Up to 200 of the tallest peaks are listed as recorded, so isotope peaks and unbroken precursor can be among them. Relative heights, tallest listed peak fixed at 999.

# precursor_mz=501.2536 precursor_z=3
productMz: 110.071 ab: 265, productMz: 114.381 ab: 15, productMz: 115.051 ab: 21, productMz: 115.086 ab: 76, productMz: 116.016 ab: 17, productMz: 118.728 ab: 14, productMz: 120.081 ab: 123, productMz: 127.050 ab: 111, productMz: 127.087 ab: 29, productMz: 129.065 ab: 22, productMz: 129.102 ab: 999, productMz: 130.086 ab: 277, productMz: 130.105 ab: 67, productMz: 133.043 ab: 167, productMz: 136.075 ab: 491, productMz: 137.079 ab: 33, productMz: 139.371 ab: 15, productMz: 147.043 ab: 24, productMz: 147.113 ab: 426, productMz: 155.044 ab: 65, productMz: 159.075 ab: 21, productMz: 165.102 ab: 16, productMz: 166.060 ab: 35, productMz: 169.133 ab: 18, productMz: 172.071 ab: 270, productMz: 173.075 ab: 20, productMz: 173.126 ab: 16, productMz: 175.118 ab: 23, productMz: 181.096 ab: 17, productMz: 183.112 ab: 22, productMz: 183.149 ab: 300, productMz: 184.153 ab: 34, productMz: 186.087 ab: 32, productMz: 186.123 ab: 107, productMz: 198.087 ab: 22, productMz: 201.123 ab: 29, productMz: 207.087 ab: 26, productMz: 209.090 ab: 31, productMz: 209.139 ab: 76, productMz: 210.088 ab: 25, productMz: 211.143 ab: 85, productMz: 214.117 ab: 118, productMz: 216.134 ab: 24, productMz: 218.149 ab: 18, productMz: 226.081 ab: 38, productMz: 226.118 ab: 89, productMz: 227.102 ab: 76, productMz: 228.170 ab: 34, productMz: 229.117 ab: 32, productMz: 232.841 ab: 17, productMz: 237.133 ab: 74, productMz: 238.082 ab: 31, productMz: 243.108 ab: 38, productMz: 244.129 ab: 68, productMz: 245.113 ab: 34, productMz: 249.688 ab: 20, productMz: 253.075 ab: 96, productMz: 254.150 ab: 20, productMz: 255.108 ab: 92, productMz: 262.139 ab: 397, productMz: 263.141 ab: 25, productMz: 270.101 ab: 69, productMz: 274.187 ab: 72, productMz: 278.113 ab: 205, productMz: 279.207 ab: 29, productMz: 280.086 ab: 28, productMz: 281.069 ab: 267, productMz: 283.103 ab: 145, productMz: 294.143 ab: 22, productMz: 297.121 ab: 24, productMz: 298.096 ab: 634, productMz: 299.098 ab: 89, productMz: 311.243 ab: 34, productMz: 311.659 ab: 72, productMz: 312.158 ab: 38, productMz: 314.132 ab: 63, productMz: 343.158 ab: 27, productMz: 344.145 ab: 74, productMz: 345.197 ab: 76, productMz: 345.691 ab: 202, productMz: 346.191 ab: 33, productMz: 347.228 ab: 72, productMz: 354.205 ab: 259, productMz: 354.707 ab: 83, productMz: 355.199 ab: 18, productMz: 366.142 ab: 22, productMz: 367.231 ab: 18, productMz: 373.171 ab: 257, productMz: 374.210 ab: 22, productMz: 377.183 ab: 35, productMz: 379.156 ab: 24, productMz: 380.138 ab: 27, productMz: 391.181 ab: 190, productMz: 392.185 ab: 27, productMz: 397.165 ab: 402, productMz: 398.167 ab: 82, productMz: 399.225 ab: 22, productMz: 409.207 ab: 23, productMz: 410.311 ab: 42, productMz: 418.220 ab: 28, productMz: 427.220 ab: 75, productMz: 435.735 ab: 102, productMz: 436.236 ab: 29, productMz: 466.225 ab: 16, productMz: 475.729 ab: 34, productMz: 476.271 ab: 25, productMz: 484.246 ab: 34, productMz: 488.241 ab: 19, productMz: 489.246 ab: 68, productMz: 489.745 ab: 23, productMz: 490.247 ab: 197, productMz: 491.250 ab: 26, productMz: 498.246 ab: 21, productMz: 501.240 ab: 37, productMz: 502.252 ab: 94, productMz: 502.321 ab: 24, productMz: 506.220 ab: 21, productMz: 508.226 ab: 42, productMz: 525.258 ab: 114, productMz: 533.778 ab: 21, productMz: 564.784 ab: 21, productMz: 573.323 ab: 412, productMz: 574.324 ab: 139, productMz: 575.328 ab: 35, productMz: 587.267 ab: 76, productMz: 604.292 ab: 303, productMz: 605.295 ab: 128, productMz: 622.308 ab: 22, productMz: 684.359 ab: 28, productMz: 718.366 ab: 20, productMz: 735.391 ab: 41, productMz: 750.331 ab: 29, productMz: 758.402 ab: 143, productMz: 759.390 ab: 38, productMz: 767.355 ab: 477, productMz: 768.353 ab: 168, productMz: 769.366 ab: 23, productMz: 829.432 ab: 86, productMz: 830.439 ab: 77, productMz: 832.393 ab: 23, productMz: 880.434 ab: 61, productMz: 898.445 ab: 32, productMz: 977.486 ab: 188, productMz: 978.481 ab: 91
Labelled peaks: 147.113: y1; 262.139: y2; 391.181: y3; 490.247: y4; 604.292: y5; 767.355: y6; 880.434: y7; 977.486: y8; 489.246: y8^2; 298.096: b2; 397.165: b3; 525.258: b4; 622.308: b5; 311.659: b5^2; 735.391: b6; 898.445: b7; 129.102: y1-H2O; 130.086: y1-NH3; 244.129: y2-H2O; 245.113: y2-NH3; 373.171: y3-H2O; 587.267: y5-NH3; 750.331: y6-NH3; 280.086: b2-H2O; 379.156: b3-H2O; 508.226: b4-NH3; 718.366: b6-NH3; 498.246: b8-NH3^2; 133.043: a1; 270.101: a2; 183.149: int. PI-CO; 186.123: int. NV-CO; 201.123: int. VE-CO; 209.139: int. HV-CO; 211.143: int. PI; 214.117: int. NV; 228.170: int. VK; 229.117: int. VE; 237.133: int. HV; 278.113: int. YN; 343.158: int. NVE; 344.145: int. VED; 374.210: int. PIY; 377.183: int. YNV; 488.241: int. PIYN; 506.220: int. YNVE; 110.071: imm(H); 136.075: imm(Y); 130.105: y1-H2O iso1; 137.079: imm(Y) iso1; 184.153: int. PI-CO iso1; 263.141: y2 iso1; 299.098: b2 iso1; 312.158: b5^2 iso1; 392.185: y3 iso1; 398.167: b3 iso1; 489.745: y8^2 iso1; 491.250: y4 iso1; 605.295: y5 iso1; 768.353: y6 iso1; 769.366: y6 iso2; 978.481: y8 iso1
Potential peptides:
1. C[Carbamidomethyl]HVKPIYNVEDK, 99%
PTMs: carbamidomethylation on C1 | Formula: C66H104N18O20S | Precursor mass error: -0.4 ppm | Share of listed intensity explained: 64% | Backbone bonds with an ion: 10 of 11

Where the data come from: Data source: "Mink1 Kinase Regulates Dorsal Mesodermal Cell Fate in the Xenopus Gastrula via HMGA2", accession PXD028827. The biological source of the sample is Xenopus tropicalis. Experimental condition: material: whole embryo lysate, soluble fraction; genotype: mink1 crispant; treatment: Cas9 with mink1 sgRNA injection; time: stage 12. Mass spectrometer used: LTQ Orbitrap Elite.